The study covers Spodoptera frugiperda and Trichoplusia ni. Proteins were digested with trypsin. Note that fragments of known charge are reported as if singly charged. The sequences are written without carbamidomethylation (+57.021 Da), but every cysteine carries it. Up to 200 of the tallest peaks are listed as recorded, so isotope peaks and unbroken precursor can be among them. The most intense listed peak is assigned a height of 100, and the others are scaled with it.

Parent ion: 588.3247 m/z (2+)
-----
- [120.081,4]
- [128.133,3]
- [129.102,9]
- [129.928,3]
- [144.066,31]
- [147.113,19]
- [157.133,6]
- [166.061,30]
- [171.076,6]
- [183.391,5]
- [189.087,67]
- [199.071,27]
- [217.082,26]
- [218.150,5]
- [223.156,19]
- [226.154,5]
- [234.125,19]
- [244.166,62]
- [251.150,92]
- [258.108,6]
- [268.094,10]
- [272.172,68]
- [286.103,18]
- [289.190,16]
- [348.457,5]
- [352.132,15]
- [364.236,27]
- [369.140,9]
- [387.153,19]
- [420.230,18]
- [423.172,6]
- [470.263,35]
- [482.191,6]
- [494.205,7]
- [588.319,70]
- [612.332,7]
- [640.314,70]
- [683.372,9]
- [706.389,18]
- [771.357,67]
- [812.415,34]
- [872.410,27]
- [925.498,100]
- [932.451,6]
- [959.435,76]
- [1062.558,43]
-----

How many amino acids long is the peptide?
Residues: 11.

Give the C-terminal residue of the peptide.
Lysine, symbol K.

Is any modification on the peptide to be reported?
None to report.

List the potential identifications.
1. LHLEAAAPEPK (almost certain)

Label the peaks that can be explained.
y1-H2O = 129.102; y1 = 147.113; a2 = 223.156; y2-H2O = 226.154; y2 = 244.166; b2 = 251.150; b3 = 364.236; y4 = 470.263; y6 = 612.332; y7 = 683.372; b7 = 706.389; y8 = 812.415; y9 = 925.498; y10 = 1062.558

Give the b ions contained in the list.
b2, b3 and b7.

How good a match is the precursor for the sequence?
By calculation the m/z is 588.3246, which means an error of +0.2 ppm.